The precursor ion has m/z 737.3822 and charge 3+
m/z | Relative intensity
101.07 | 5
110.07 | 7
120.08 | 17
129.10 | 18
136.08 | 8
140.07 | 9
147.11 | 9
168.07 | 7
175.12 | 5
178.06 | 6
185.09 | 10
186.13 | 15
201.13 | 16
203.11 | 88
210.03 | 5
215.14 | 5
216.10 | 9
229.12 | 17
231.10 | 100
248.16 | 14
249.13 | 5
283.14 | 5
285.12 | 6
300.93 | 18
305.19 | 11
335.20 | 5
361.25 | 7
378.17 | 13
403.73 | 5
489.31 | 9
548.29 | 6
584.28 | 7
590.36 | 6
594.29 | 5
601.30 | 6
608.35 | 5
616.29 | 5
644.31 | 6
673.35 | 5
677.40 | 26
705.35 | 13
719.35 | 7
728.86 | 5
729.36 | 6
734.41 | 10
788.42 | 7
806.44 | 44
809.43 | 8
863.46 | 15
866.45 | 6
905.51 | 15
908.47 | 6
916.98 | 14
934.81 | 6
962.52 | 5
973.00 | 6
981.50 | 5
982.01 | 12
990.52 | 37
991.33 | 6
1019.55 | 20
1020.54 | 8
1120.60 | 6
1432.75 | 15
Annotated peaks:
147.11	y(1) +K
248.16	y(2) +T
361.25	y(3) +I
489.31	y(5) +GA
590.36	y(6) +T
677.40	y(7) +S
806.44	y(8) +E
905.51	y(9) +V
1019.55	y(10) +N
1120.60	y(11) +T
1432.75	y(14) +PNT
866.45	y(16)++ +NK[+57.0215]
916.98	y(17)++ +T
990.52	y(18)++ +F
231.10	b(2) +TE
378.17	b(3) +F
129.10	y(1)-H2O
788.42	y(8)-H2O
908.47	y(17)-NH3++
981.50	y(18)-H2O++
982.01	y(18)-NH3++
644.31	b(11)-H2O++
203.11	a(2)
201.13	internal VE-CO
215.14	internal IT
216.10	internal TN
229.12	internal VE
249.13	internal FT
548.29	internal FTNK[+57.0215]
120.08	imm. F
Potential peptides: {"TEFTNK[+57.0215]PNTTNVESTGAITK": "moderate, 75%"}
Observed mass: 2209.125 Da

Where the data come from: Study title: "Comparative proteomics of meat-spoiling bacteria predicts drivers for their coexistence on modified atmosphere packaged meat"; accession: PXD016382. Proteolysis: trypsin. Instrument: Q Exactive HF-X (fragmentation by HCD).